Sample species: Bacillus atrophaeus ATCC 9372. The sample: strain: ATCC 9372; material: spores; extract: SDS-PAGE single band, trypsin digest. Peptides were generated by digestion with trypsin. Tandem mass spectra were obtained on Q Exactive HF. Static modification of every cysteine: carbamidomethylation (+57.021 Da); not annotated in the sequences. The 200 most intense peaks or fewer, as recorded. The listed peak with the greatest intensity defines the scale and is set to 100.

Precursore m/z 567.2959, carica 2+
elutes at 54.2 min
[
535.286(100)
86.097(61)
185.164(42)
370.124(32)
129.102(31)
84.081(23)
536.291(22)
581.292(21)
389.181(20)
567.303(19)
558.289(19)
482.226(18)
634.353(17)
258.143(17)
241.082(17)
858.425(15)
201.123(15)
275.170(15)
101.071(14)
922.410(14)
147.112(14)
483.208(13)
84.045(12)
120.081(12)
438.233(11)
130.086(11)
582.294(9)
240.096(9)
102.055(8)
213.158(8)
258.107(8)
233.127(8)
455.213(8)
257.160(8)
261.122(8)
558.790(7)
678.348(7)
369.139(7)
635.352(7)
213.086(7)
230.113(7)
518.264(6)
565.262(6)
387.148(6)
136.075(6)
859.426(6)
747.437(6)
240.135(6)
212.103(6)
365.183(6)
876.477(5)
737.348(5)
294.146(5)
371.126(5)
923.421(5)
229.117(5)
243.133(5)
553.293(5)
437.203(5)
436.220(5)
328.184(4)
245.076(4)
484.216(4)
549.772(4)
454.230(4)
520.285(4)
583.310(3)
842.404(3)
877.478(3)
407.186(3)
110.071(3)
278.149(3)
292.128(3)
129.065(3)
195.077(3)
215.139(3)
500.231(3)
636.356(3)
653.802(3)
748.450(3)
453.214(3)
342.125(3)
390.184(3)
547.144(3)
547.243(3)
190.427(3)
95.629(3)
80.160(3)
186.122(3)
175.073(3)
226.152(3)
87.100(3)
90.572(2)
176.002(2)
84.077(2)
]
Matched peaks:
147.11,y1 +K
275.17,y2 +Q
438.23,y3 +Y
535.29,y4 +P
634.35,y5 +V
747.44,y6 +L
876.48,y7 +E
258.11,b2 +QE
387.15,b3 +E
500.23,b4 +L
129.10,y1-H2O
130.09,y1-NH3
257.16,y2-H2O
258.14,y2-NH3
518.26,y4-NH3
240.10,b2-H2O
241.08,b2-NH3
369.14,b3-H2O
370.12,b3-NH3
482.23,b4-H2O
483.21,b4-NH3
581.29,b5-H2O
678.35,b6-H2O
101.07,a1
230.11,a2
558.29,precursor-H2O++
215.14,internal EL-CO
233.13,internal PY-CO
243.13,internal EL
261.12,internal PY
292.13,internal YQ
389.18,internal PYQ
84.05,immonium E-H2O
84.08,immonium K-NH3
86.10,immonium L/I
102.06,immonium E
136.08,immonium Y
87.10,immonium L/I isotope
371.13,b3-NH3 isotope
390.18,internal PYQ isotope
484.22,b4-NH3 isotope
536.29,y4 isotope
558.79,precursor-H2O++ isotope
582.29,b5-H2O isotope
635.35,y5 isotope
636.36,y5 2nd isotope
877.48,y7 isotope
Possible peptides:
#1 QEELVPYQK (0.99)
PTMs: none
Molecular formula: C51H80N12O17
Error: +0.7 ppm
Matched intensity: 69%
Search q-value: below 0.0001
From protein: Nucleoside diphosphate kinase (ndk, A0ABM5LXW5)
Residues: 133-141
Precursor neutral mass: 1132.577 Da
Stretches of unproven order: Q1-E2
Further peaks fit a co-eluting peptide: VIDEIEAAM(+15.99)K (2+, m/z 567.79): b2 213.16, y2 294.15, b3 328.18, y3 365.18, y4 436.22, y5 565.26, y8 922.41